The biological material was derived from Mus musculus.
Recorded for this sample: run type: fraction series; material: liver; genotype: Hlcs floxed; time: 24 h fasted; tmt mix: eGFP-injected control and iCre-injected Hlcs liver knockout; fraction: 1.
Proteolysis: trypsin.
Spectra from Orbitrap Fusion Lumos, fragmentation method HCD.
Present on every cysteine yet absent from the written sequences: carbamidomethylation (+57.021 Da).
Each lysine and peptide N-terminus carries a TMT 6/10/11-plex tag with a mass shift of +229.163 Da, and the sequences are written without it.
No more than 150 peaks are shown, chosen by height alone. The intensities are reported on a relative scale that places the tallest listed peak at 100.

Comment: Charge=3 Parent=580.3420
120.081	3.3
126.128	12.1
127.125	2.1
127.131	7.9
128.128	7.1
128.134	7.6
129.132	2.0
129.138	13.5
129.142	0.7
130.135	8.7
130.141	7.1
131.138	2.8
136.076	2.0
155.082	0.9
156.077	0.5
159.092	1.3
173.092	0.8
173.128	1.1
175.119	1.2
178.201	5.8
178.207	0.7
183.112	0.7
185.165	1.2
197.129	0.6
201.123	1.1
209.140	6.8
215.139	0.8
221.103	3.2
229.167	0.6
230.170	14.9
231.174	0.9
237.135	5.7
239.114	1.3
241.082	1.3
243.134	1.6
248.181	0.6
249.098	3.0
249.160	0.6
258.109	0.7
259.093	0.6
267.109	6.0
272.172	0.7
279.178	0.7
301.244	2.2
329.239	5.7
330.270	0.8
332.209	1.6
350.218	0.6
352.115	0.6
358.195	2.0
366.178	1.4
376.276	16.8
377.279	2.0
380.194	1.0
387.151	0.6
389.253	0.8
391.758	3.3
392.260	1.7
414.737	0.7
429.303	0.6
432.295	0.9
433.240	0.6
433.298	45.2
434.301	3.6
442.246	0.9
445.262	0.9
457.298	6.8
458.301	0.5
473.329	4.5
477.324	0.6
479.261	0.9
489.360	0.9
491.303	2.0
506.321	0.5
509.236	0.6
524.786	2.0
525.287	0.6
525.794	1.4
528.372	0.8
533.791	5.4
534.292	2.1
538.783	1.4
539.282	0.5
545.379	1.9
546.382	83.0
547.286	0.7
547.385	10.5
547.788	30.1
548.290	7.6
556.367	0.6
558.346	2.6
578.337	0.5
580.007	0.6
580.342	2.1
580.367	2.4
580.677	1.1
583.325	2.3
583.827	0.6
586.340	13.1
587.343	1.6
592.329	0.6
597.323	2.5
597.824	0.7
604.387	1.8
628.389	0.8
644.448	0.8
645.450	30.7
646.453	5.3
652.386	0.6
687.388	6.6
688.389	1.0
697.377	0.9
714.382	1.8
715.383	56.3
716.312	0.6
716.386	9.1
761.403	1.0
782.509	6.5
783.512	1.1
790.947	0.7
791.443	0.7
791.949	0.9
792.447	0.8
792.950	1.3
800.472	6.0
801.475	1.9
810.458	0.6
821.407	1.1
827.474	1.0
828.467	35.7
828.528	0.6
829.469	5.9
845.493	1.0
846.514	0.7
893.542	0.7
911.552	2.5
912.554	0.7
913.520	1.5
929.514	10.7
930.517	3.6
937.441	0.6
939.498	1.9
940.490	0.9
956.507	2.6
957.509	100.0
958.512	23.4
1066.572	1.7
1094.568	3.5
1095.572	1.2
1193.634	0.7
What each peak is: tag reporter 126.128, tag reporter 127.125, tag reporter 127.131, tag reporter 128.128, tag reporter 128.134, tag reporter 129.132, tag reporter 129.138, tag reporter 129.142, tag reporter 130.135, tag reporter 130.141, tag reporter 131.138, internal HV-CO 209.140, internal EI-CO 215.139, cleaved tag 230.170, cleaved tag iso1 231.174, internal HV 237.135, internal EH-CO 239.114, internal EE-H2O 241.082, internal EI 243.134, internal EH-H2O 249.098, internal QE 258.109, internal EE 259.093, internal EH 267.109, a1+ 301.244, b1+ 329.239, internal HVI 350.218, internal EHV 366.178, y1+ 376.276, y1+ iso1 377.279, internal IEH 380.194, internal QEE 387.151, y5++ 391.758, y5++ iso1 392.260, a2+ 429.303, y2+ 433.298, y2+ iso1 434.301, b2+ 457.298, b2+ iso1 458.301, internal IEHV 479.261, internal EIEH 509.236, y3-H2O+ 528.372, b7-H2O++ 538.783, b7-H2O++ iso1 539.282, y3+ 546.382, y3+ iso1 547.385, b7++ 547.788, b7++ iso1 548.290, a3+ 558.346, precursor+++ 580.342, precursor+++ iso1 580.677, b3+ 586.340, b3+ iso1 587.343, b8++ 597.323, b8++ iso1 597.824, y4+ 645.450, y4+ iso1 646.453, a4+ 687.388, a4+ iso1 688.389, b4-H2O+ 697.377, b4+ 715.383, b4+ iso1 716.386, y5+ 782.509, y5+ iso1 783.512, a5+ 800.472, a5+ iso1 801.475, b5-H2O+ 810.458, b5+ 828.467, b5+ iso1 829.469, y6-H2O+ 893.542, y6+ 911.552, y6+ iso1 912.554, a6+ 929.514, a6+ iso1 930.517, b6-H2O+ 939.498, b6+ 957.509, b6+ iso1 958.512, a7+ 1066.572, b7+ 1094.568, b7+ iso1 1095.572, b8+ 1193.634
Suggested sequence: VQEEIEHVIGK
Confidence in the match: firm
Runners-up: -
PTMs: only the fixed ones | Elemental formula: C72[13C]8H133N17[15N]2O23 | Monoisotopic mass: 1738.0031 Da | Mass error: +0.6 ppm | Explained intensity: 88% | Measured neutral mass: 1738.004 Da | Order not fixed by the main ion series: none